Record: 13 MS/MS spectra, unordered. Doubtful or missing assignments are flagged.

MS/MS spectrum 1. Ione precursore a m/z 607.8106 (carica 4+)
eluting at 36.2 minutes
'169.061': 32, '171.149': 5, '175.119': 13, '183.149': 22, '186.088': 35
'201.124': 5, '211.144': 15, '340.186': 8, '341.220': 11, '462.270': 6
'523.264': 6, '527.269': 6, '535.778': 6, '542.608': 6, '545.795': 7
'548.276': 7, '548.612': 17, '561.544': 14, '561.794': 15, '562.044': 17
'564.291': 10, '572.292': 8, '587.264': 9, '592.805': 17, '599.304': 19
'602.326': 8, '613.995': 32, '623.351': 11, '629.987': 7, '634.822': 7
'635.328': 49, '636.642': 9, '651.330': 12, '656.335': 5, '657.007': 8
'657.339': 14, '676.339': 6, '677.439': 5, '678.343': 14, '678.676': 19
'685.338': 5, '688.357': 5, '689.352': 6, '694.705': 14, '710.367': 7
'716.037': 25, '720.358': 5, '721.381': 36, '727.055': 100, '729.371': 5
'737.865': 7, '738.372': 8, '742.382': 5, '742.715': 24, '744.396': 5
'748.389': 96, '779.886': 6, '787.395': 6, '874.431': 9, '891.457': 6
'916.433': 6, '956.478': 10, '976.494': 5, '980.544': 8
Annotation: none made
What it could be: no peptide assigned
Precursor neutral mass: 2427.213 Da

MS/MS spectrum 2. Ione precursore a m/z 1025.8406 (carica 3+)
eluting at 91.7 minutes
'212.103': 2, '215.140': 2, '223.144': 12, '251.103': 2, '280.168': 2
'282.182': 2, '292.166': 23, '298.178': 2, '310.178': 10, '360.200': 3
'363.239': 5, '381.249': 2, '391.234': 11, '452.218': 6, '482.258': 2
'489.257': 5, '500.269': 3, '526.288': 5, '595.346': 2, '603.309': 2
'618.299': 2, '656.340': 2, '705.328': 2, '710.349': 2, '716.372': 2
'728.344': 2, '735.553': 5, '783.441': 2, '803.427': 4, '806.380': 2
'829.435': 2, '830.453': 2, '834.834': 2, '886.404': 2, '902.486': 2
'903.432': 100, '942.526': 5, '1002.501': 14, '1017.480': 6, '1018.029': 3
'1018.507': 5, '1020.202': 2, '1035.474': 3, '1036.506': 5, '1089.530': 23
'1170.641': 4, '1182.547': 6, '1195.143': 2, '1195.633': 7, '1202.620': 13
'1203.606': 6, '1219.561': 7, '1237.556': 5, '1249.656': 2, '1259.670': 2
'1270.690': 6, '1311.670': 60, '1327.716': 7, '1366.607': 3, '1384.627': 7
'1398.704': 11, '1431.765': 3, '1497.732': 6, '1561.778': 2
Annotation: y7 903.43; y9 1089.53; y8 1002.50; y10 1202.62; y7^2 452.22; y3 489.26; y7-NH3 886.40; y5 705.33; y6 806.38; internal PAVL 381.25; y4 618.30; internal VPT-H2O 280.17; internal VPT 298.18
What it could be:
- TTPAVLDSDGSYFLYNKLSVPTSEWQR at M+1, probability 80%
- TTPAVLDSDGSYFLYN[Deamidated]KLSVPTSEWQR, probability 10%
Deamidation and a 13C precursor both add about 1 Da.
Precursor neutral mass: 3074.500 Da (M+1 peak)

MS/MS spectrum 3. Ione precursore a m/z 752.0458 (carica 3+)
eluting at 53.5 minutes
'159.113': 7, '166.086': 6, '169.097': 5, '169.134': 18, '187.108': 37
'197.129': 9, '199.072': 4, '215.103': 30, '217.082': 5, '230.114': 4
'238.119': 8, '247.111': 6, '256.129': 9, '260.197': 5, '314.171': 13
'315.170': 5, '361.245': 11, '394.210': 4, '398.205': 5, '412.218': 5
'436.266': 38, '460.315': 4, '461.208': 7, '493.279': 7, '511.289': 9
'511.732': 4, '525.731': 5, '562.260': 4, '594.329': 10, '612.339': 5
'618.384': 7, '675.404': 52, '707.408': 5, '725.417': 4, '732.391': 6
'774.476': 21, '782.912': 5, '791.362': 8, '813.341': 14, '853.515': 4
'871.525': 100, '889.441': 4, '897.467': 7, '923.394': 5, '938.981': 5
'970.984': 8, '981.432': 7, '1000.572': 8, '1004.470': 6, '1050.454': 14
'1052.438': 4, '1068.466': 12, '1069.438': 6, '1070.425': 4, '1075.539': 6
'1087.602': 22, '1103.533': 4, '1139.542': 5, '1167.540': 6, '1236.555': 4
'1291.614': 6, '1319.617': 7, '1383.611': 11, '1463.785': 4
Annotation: none made
What it could be: no confident match
Precursor neutral mass: 2253.116 Da

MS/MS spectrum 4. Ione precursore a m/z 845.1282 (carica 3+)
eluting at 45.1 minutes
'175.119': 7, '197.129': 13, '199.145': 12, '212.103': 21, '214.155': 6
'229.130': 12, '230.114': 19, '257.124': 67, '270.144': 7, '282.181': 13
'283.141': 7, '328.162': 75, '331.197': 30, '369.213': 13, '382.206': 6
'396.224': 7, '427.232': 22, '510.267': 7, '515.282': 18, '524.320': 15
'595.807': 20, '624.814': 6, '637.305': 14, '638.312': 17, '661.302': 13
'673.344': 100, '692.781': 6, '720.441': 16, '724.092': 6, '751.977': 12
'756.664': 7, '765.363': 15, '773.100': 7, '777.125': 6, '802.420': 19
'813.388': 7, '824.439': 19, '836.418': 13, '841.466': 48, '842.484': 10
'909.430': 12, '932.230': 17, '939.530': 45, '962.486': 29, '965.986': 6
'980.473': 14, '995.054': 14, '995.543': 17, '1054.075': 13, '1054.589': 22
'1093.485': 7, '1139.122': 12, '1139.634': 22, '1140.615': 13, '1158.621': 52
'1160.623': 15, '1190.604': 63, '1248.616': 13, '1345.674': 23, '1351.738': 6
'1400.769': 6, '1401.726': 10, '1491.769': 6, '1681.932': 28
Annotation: b3 328.16; b2 257.12; y11 1158.62; y16^2 841.47; y18^2 939.53; y3 331.20; y9 962.49; y16 1681.93; b4 427.23; internal PLANK 524.32; y19-NH3^2 995.05; internal PLA 282.18; y20^2 1054.08; y11-H2O 1140.62; a2 229.13; y22^2 1139.12; internal PLAN 396.22; b5-H2O 510.27; y13 1400.77
What it could be:
- [Carbamidomethyl]-AQAVTQPVPLANKPVPAQSTFPSK, probability 40%
Precursor neutral mass: 2532.363 Da

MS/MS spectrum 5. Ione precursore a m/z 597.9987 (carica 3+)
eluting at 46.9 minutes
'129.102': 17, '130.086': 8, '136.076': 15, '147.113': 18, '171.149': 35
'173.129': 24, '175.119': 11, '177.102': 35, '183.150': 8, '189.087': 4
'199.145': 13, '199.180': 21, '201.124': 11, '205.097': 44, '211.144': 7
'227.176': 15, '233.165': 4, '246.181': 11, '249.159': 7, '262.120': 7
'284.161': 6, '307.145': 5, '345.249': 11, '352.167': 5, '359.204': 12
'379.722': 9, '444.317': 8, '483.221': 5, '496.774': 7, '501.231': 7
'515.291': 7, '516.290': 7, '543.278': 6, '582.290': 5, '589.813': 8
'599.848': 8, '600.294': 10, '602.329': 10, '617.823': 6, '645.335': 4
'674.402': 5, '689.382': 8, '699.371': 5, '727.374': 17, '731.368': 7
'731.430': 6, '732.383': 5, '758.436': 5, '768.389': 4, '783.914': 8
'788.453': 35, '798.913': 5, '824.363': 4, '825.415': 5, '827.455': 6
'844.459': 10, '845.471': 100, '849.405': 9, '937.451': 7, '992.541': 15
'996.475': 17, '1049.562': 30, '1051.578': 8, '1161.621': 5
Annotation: y9 845.47; y8 788.45; y3^2 173.13; y1 147.11; y1-H2O 129.10; y10 992.54; y2 246.18; y3 345.25; y4 444.32; y1-NH3 130.09; y10^2 496.77; internal FGG 262.12; y9-H2O 827.46; y7 731.43; y6 674.40
What it could be:
- VASTNNIVFGGGTEVVVK at M+1, probability 90%
Formula: C79H131N21O26
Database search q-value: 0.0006
Precursor neutral mass: 1790.974 Da (M+1 peak)

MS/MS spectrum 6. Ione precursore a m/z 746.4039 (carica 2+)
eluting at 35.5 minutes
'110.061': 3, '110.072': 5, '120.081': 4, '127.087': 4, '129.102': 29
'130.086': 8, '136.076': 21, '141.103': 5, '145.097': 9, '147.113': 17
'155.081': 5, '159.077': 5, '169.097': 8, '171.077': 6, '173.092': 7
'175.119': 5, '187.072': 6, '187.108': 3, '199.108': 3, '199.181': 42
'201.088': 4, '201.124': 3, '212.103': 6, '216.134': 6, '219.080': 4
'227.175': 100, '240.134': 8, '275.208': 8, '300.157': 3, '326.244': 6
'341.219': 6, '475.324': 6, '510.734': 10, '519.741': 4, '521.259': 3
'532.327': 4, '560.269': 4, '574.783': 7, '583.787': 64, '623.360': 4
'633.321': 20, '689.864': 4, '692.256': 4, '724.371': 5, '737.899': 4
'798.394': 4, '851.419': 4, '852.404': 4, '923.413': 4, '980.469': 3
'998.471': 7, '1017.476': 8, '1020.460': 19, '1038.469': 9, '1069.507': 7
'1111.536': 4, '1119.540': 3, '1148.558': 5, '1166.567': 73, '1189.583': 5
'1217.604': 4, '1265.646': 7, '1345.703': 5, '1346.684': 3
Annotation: b2 227.18; y11 1166.57; y11^2 583.79; a2 199.18; y1-H2O 129.10; y12^2 633.32; y1 147.11; internal PA 169.10; y1-NH3 130.09; y2 275.21; internal PAA 240.13; y9 998.47; y11-H2O^2 574.78; y12 1265.65; internal AE-CO 173.09; y10 1069.51; y4 475.32; b3 326.24; internal EG 187.07; y11-H2O 1148.56; internal EG-CO 159.08; b13 1345.70; internal PA-CO 141.10; y7 798.39; y13^2 689.86; internal AE 201.09; precursor-NH3^2 737.90; b12 1217.60; internal SL 201.12; y9-H2O 980.47
What it could be:
- LLVPAAEGEDSLKK + a sodium ion in place of a proton (+21.982 Da) (site open), probability 90%
Precursor neutral mass: 1490.793 Da

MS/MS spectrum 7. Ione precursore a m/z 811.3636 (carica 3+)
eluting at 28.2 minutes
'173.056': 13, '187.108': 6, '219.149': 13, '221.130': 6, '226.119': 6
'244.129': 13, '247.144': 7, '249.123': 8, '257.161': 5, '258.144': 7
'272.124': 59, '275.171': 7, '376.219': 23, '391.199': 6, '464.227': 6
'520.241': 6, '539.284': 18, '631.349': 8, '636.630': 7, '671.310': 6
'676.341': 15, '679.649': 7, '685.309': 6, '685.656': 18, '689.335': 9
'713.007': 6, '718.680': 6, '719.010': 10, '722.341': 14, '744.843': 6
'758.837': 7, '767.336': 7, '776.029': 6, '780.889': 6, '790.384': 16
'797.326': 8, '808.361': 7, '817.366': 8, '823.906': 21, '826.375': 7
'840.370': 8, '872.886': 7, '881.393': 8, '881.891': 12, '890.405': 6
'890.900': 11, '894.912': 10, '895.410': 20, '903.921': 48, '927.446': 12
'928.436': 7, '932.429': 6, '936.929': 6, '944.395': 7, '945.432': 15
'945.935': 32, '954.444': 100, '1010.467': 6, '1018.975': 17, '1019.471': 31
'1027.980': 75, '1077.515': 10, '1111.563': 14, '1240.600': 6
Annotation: none made
What it could be: no peptide assigned
Precursor neutral mass: 2431.069 Da

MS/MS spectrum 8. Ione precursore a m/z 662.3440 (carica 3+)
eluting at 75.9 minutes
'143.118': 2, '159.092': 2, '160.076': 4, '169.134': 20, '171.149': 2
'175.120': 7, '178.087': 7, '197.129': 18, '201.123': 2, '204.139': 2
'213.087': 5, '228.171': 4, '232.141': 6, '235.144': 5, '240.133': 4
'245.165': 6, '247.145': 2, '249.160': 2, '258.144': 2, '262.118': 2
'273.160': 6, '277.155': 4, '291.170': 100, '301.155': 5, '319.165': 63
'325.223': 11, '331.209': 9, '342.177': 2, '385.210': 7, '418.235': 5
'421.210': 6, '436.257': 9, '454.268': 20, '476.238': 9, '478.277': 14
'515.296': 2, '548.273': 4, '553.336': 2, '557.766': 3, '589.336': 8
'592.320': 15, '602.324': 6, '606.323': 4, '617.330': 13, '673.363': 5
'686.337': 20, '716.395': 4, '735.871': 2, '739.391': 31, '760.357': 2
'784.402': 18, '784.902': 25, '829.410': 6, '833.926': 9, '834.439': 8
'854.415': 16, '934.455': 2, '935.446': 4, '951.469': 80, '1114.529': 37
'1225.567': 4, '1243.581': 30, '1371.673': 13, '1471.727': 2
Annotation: a2 291.17; y8 951.47; b2 319.17; y9 1114.53; y6 739.39; y10 1243.58; y13^2+i 784.90; internal PVKE 454.27; internal VP-CO 169.13; y11^2 686.34; internal VP 197.13; y13^2 784.40; y7 854.42; y5 592.32; y4 478.28; y11 1371.67; internal PVKEY 617.33; internal PVK 325.22; y8^2 476.24; y3 331.21; b7^2 436.26; y14^2 833.93; y1 175.12; y2 232.14; internal KEY 421.21; internal PD 213.09; b3 418.24; b2-H2O 301.16; internal VK 228.17; internal KE-H2O 240.13; y10-H2O 1225.57; y9^2 557.77; internal FN 262.12; y12^2 735.87; internal FV 247.15; y8-NH3 934.46; internal KE 258.14
What it could be:
- [Acetyl]-LYVPVKEYPDFNFVGR, probability 85%
Formula: C96H137N21O25
Precursor error: +0.4 ppm
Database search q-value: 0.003
Precursor neutral mass: 1984.010 Da

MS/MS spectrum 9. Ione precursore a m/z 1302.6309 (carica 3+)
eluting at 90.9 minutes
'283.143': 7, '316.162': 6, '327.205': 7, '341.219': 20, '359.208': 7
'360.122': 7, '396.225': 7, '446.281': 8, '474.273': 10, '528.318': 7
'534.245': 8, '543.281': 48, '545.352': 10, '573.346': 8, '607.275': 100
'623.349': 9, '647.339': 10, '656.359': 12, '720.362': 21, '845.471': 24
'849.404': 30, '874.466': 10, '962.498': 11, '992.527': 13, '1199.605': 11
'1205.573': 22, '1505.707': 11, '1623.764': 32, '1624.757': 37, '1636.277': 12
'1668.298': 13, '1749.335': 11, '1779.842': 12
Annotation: y5 607.28; y5-CH4SO 543.28; y28^2 1623.76; y7 849.40; y10 1205.57; y6 720.36; y6-CH4SO 656.36; y16 1779.84; y8 962.50; b6 573.35; internal VGGL 327.21; internal PM[Oxidation]D 360.12
What it could be:
- VFVGGLSPDTSEEQIKEYFGAFGEIENIELPM[Oxidation]DTK, probability 40%
Precursor neutral mass: 3904.871 Da

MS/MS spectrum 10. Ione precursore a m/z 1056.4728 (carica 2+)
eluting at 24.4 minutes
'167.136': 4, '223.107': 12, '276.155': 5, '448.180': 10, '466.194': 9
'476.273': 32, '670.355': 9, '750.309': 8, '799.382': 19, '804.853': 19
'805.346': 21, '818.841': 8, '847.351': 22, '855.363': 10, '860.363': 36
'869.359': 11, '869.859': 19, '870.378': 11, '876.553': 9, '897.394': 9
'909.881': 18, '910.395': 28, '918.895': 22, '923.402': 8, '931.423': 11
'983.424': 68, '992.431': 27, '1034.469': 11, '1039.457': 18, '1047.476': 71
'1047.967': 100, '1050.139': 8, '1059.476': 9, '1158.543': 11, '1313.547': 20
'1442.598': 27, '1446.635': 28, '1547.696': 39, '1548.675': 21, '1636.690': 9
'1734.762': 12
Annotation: none made
What it could be: no confident match
Precursor neutral mass: 2110.931 Da

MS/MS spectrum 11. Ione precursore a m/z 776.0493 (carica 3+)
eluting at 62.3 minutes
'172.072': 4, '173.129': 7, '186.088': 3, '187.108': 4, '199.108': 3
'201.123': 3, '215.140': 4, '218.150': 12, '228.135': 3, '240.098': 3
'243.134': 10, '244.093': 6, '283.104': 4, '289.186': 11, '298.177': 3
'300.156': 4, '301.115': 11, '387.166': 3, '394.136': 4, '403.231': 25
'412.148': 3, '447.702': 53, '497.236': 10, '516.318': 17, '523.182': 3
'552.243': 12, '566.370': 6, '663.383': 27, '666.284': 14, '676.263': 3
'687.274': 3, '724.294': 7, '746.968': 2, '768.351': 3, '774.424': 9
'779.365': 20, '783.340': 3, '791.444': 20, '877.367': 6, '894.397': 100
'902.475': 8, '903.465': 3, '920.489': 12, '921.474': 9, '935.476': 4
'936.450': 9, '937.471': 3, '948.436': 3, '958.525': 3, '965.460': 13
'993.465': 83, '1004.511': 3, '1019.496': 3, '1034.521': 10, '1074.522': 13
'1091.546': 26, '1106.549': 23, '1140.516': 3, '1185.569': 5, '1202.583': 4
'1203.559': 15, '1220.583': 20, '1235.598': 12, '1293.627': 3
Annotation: none made
What it could be: unknown
Precursor neutral mass: 2325.126 Da

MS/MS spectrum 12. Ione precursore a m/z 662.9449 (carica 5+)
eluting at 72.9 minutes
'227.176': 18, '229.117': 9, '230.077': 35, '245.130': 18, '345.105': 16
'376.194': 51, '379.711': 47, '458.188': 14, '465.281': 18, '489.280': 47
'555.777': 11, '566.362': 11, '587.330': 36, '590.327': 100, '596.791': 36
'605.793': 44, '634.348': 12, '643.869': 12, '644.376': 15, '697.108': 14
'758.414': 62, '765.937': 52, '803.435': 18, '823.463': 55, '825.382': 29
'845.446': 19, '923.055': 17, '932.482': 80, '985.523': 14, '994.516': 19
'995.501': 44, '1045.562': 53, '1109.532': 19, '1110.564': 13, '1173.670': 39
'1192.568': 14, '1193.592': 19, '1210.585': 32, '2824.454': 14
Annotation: y5 590.33; y9 932.48; y7 758.41; y10 1045.56; y14^2 765.94; y3 376.19; y7^2 379.71; y4 489.28; b11^2 605.79; b9 995.50; y11 1173.67; y11^2 587.33; b11-H2O^2 596.79; internal DN 230.08; b11 1210.59; b15-H2O^2 825.38; b10 1109.53; y18^2 994.52; y8 845.45; internal IM 245.13; b4 465.28; b2 227.18; internal DND 345.11; y12^2+i 644.38; internal LDND 458.19; y18-H2O^2 985.52; b11-H2O 1192.57; y12^2 643.87; internal LD 229.12
What it could be:
- IITHPNFN[Deamidated]GNTLDNDIMLIKLSSPATLNSR, probability 80%
- IITHPN[Deamidated]FNGNTLDNDIMLIKLSSPATLNSR, probability 15%
These differ only in where the modification sits.
Precursor neutral mass: 3309.688 Da

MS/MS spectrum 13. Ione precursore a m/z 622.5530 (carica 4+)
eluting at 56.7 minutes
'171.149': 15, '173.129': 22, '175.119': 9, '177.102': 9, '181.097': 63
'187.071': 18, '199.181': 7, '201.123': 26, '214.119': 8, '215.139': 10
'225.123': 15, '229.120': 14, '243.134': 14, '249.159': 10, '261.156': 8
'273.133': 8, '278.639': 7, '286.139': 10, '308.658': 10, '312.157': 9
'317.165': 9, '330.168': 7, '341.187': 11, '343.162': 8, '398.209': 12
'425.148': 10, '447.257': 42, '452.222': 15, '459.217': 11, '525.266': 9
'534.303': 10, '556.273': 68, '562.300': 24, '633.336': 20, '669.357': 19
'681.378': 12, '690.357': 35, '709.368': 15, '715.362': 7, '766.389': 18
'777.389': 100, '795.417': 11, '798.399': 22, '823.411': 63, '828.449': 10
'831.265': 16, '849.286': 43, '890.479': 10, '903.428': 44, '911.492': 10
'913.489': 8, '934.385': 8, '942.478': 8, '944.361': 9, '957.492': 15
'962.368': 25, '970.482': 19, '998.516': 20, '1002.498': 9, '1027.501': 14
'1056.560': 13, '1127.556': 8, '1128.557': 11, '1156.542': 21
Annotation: b7 823.41; y7 903.43; b4 562.30; b10 1156.54; b8 970.48; b6 766.39; b5 709.37; b9 1027.50; a5 681.38; a10 1128.56; a7 795.42; a4 534.30; internal GEV 286.14; internal ESI-H2O 312.16; y2 261.16; a8 942.48; internal ESI 330.17
What it could be:
- IREYFGGFGEVESIELPM[Carbamidomethyl]DNK, probability 50%
- IREYFGGFGEVESIE[Carbamidomethyl]LPMDNK, probability 15%
- IREYFGGFGEVESIELPMD[Carbamidomethyl]NK, probability 10%
These differ only in where the modification sits.
Precursor neutral mass: 2486.183 Da

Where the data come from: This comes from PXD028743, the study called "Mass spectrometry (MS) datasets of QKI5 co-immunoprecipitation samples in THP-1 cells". The sample was obtained from Homo sapiens. Sample conditions: strain: THP-1; material: nuclear lysate; treatment: anti-QKI5 immunoprecipitation. Proteins were cut into peptides with trypsin. MS2 spectra: HCD, acquired on Q Exactive.